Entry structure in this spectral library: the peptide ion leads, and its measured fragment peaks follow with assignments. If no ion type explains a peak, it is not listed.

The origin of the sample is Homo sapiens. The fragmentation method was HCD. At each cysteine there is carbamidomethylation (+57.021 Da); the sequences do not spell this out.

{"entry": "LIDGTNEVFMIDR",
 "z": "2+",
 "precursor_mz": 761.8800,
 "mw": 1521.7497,
 "peaks": [[1296.590, 1000, "y11"], [199.181, 963, "a2"], [681.341, 504, "y5"], [780.411, 301, "y6"], [1023.485, 294, "y8"], [227.176, 265, "b2"], [534.271, 227, "y4"], [403.231, 160, "y3"], [175.119, 157, "y1"], [909.459, 82, "y7"], [1124.541, 82, "y9"], [290.146, 79, "y2"], [274.105, 51, "int DGT"], [444.212, 46, "int TNEV"], [120.081, 38, "immonium F"]]}
Match confidence: secure

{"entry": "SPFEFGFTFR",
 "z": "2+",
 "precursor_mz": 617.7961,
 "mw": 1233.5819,
 "peaks": [[774.392, 1000, "y6"], [903.434, 719, "y7"], [1050.500, 582, "y8"], [627.325, 571, "y5"], [120.081, 534, "immonium F"], [157.097, 365, "a2"], [185.092, 319, "b2"], [277.118, 186, "int FE"], [245.127, 177, "int PF"], [574.282, 169, "y9²⁺"], [217.133, 109, "int PF-CO"], [249.122, 97, "int FT"], [332.158, 89, "b3"], [314.149, 85, "b3-H2O"], [461.204, 85, "b4"], [423.233, 74, "y3"], [406.212, 55, "y3-NH3"], [322.184, 48, "y2"], [175.118, 39, "y1"]]}
Match confidence: secure

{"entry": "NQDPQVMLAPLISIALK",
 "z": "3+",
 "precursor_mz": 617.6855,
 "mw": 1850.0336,
 "peaks": [[854.567, 1000, "y8"], [682.310, 878, "b6"], [813.352, 660, "b7"], [427.787, 399, "y8²⁺"], [644.432, 362, "y6"], [583.245, 312, "b5"], [531.349, 275, "y5"], [211.143, 263, "int PL"], [925.602, 231, "y9"], [757.517, 222, "y7"], [226.118, 217, "int PQ"], [325.185, 190, "int PQV"], [183.148, 175, "int PL-CO"], [201.123, 97, "int IS"], [358.133, 90, "b3"], [411.260, 88, "int PLIS"], [595.377, 87, "int PLISIA"], [926.437, 83, "b8"], [331.233, 82, "y3"], [324.226, 82, "int PLI"], [444.316, 81, "y4"], [129.102, 64, "y1-H2O"], [440.212, 63, "int DPQV"], [1038.687, 63, "y10"], [147.112, 55, "y1"], [260.194, 54, "y2"], [243.107, 50, "b2"], [272.160, 50, "int SIA"], [226.082, 49, "b2-NH3"]]}
Match confidence: secure

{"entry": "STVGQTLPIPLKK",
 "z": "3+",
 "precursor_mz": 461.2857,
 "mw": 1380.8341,
 "peaks": [[485.346, 1000, "y4"], [695.482, 671, "y6"], [129.103, 436, "y1-H2O"], [339.240, 343, "int PLK"], [189.087, 245, "b2"], [161.092, 211, "a2"], [269.125, 167, "int GQT-H2O"], [275.208, 152, "y2"], [147.113, 117, "y1"], [270.147, 109, "b3-H2O"], [287.136, 108, "int GQT"], [171.077, 96, "b2-H2O"], [909.616, 91, "y8"], [285.156, 88, "int VGQ"], [130.087, 86, "y1-NH3"], [556.271, 77, "b6-H2O"], [257.197, 68, "y2-H2O"], [808.569, 63, "y7"], [467.335, 54, "y4-H2O"], [574.285, 53, "b6"], [549.378, 50, "int PIPLK"], [386.204, 49, "int TVGQ"], [421.283, 45, "int LPIP"], [308.198, 38, "int PIP"], [598.429, 38, "y5"]]}
Match confidence: secure